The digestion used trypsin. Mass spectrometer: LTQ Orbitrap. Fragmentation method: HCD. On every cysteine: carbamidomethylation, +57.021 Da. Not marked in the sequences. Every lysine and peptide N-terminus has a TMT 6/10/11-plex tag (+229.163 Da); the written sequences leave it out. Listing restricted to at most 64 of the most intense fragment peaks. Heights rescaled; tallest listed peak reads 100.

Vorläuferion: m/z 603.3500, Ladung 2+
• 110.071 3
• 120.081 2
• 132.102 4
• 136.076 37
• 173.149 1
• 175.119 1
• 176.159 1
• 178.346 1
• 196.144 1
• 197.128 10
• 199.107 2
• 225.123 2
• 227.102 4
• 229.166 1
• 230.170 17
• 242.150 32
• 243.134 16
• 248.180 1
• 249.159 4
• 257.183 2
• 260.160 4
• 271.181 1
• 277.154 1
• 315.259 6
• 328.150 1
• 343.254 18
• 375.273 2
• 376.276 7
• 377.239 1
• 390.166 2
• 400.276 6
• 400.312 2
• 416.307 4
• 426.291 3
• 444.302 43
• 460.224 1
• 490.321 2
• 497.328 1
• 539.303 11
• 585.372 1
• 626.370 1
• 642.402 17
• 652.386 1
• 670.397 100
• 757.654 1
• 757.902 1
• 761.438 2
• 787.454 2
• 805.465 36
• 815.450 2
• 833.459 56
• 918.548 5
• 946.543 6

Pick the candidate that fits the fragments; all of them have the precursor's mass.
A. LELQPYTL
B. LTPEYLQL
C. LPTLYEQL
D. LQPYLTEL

Select B (LTPEYLQL).

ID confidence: 99%
Marked peaks: y1+ at 132.102, Imm-Y at 136.076, int(TP) at 199.107, int(PE) at 227.102, tag ion at 230.170, y2-H2O+ at 242.150, y2-NH3+ at 243.134, int(YL-CO) at 249.159, y2+ at 260.160, int(YL) at 277.154, a1+ at 315.259, int(TPE) at 328.150, b1+ at 343.254, int(PEY) at 390.166, a2+ at 416.307, b2-H2O+ at 426.291, b2+ at 444.302, a4+ at 642.402, b4-H2O+ at 652.386, b4+ at 670.397, a5+ at 805.465, b5-H2O+ at 815.450, b5+ at 833.459, a6+ at 918.548, b6+ at 946.543